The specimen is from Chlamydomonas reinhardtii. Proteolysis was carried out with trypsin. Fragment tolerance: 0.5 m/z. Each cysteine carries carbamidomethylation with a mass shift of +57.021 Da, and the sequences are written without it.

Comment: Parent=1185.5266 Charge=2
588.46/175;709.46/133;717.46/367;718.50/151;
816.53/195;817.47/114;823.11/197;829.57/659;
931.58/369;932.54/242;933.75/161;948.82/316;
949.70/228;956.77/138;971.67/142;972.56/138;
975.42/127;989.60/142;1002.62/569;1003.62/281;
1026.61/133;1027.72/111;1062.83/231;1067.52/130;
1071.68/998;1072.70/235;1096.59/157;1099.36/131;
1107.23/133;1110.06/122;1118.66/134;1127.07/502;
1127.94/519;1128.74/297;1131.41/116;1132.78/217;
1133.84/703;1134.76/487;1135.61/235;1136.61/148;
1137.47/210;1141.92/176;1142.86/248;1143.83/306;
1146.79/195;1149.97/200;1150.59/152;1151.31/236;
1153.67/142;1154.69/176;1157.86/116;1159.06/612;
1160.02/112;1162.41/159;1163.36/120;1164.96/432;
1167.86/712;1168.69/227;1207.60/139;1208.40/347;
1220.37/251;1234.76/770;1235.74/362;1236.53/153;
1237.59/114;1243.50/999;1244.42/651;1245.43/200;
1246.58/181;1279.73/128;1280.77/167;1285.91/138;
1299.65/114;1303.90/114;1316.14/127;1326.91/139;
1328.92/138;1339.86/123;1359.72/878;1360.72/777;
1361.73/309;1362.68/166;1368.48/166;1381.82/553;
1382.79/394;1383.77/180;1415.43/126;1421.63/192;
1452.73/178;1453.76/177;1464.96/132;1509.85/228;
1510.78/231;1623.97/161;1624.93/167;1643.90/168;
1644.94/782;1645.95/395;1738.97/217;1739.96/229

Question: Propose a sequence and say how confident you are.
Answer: DIGCSVDNGAFTMADVESNIVR
P(correct): 0.99
Close rivals: none in contention

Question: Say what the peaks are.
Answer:
588.46: y5
717.46: y6 +E
816.53: y7 +V
931.58: y8 +D
1002.62: y9 +A
1133.84: y10 +M
1234.76: y11 +T
1381.82: y12 +F
1452.73: y13 +A
1509.85: y14 +G
1623.97: y15 +N
1738.97: y16 +D
1071.68: y20(2+)
989.60: b10
1118.66: b11-H2O
1421.63: b14-H2O
718.50: y6 M+1
817.47: y7 M+1
932.54: y8 M+1
1003.62: y9 M+1
1134.76: y10 M+1
1235.74: y11 M+1
1382.79: y12 M+1
1453.76: y13 M+1
1510.78: y14 M+1
1624.93: y15 M+1
1739.96: y16 M+1

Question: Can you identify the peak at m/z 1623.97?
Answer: Ion: y15. m/z: 1623.97. Corresponds to the last 15 residues (NGAFTMADVESNIVR), charge 1+.

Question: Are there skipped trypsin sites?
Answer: The peptide contains none.

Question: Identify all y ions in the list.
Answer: y5, y6, y7, y8, y9, y10, y11, y12, y13, y14, y15, y16 and y20.